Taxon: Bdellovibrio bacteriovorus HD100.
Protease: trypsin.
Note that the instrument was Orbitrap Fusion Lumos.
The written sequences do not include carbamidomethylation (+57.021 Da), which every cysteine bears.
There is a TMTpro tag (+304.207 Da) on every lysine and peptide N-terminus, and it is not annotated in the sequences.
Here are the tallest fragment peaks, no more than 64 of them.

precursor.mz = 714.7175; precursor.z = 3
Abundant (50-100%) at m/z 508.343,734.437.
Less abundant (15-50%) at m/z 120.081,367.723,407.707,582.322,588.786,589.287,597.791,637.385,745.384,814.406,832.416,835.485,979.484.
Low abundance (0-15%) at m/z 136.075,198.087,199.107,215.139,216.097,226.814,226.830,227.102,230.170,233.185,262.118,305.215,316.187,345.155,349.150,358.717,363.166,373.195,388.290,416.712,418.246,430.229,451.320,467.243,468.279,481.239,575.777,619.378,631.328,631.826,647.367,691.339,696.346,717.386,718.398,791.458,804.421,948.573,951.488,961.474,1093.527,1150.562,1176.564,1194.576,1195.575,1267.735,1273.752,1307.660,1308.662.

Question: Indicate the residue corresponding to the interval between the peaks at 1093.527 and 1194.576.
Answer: Taking the difference yields 101.049, in agreement with threonine (T), residue mass 101.048.

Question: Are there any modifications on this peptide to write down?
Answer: No, there is none to report.

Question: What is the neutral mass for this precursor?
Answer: That works out to 2141.131 Da: (m/z − 1.00728) × 3.

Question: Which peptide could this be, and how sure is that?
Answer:
- YNYSFNTLTPEGK - 0.99

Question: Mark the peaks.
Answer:
* 120.081 = imm F
* 136.075 = imm Y
* 198.087 = int. NT-H2O
* 199.107 = int. TP
* 215.139 = int. TL
* 216.097 = int. NT
* 227.102 = int. PE
* 262.118 = int. FN
* 305.215 = whole tag
* 316.187 = int. TLT
* 345.155 = int. FNT-H2O
* 349.150 = int. SFN
* 358.717 = y4-H2O++
* 363.166 = int. FNT
* 367.723 = y4++
* 418.246 = y5++
* 430.229 = int. NTLT
* 451.320 = y1
* 468.279 = b1
* 508.343 = y2
* 582.322 = b2
* 619.378 = y3-H2O
* 637.385 = y3
* 717.386 = a3
* 734.437 = y4
* 745.384 = b3
* 804.421 = a4
* 814.406 = b4-H2O
* 832.416 = b4
* 835.485 = y5
* 948.573 = y6
* 951.488 = a5
* 961.474 = b5-H2O
* 979.484 = b5
* 1093.527 = b6
* 1176.564 = b7-H2O
* 1194.576 = b7
* 1195.575 = b7 iso1
* 1307.660 = b8
* 1308.662 = b8 iso1

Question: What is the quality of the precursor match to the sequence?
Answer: The deviation from the calculated m/z of 714.7169 is +0.8 ppm.

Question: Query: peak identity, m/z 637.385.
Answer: m/z 637.385 is due to y3, that is, the last 3 residues (EGK), charge 1+.